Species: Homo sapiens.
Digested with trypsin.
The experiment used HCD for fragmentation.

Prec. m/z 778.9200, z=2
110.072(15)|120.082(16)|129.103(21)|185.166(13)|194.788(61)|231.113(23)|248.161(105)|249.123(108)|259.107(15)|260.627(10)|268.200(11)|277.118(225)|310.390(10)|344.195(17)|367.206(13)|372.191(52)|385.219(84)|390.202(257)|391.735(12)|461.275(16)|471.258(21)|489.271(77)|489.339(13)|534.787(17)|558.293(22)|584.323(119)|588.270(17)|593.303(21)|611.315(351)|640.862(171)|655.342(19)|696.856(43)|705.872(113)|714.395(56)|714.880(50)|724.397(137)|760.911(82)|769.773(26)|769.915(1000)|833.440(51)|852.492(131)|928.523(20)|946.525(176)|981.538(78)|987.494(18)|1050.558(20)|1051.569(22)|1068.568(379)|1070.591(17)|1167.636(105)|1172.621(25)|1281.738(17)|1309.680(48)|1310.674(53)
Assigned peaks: 110.072 immonium H; 120.082 immonium F; 129.103 y1-H2O; 248.161 y2; 249.123 a2; 259.107 b2-H2O; 277.118 b2; 367.206 y3-H2O; 372.191 b3-H2O; 385.219 y3; 390.202 b3; 461.275 a4; 471.258 b4-H2O; 489.271 b4; 534.787 y9 2+; 558.293 b5-H2O; 584.323 y10 2+; 593.303 y5-H2O; 611.315 y5; 640.862 y11 2+; 655.342 b11 2+; 696.856 b12-H2O 2+; 705.872 b12 2+; 714.395 y12 2+; 724.397 y6; 769.915 parent-H2O 2+; 833.440 b7; 852.492 y7; 946.525 b8; 981.538 y8; 1050.558 y9-H2O; 1051.569 y9-H2O isotope; 1068.568 y9; 1167.636 y10; 1172.621 b10; 1309.680 b11; 1310.674 b11 isotope
Best match: EFLVSEKLPEHTK, confident
PTMs: none; Formula: C71H113N17O22; Precursor error: +0.5 ppm; Intensity explained: 91%; Protein match: Interleukin-31 receptor subunit alpha (IL31RA, Q8NI17); Order taken from the database: P9-E10